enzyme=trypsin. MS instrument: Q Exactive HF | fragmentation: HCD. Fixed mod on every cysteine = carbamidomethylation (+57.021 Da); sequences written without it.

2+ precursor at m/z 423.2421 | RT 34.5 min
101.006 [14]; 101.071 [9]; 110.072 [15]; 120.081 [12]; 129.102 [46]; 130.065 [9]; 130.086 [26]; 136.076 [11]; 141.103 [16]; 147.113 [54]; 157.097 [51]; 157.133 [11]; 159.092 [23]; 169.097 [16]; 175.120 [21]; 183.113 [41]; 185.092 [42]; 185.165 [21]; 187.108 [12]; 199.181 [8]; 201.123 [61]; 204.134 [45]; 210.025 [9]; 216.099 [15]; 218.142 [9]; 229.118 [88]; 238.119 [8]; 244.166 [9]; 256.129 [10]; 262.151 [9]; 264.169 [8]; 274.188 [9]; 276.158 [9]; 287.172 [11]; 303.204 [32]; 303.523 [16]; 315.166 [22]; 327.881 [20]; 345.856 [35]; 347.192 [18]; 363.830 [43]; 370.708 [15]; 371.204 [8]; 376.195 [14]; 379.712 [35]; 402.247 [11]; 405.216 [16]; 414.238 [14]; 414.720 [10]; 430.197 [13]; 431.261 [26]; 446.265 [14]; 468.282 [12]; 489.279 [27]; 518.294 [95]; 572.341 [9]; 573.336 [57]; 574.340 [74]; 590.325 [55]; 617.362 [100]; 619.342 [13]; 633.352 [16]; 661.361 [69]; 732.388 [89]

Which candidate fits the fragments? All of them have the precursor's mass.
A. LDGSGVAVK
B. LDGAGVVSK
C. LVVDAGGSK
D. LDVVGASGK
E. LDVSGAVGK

Chosen: E (LDVSGAVGK).

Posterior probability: 99%
Labelled peaks: {"617.362": "y_7", "518.294": "y_6", "732.388": "y_8", "229.118": "b_2", "201.123": "a_2", "147.113": "y_1", "129.102": "y_1-18", "204.134": "y_2", "303.204": "y_3", "431.261": "y_5", "130.086": "y_1-17", "315.166": "VSGA internal", "216.099": "SGA internal", "414.238": "parent-18(2+)", "187.108": "y_2-17"}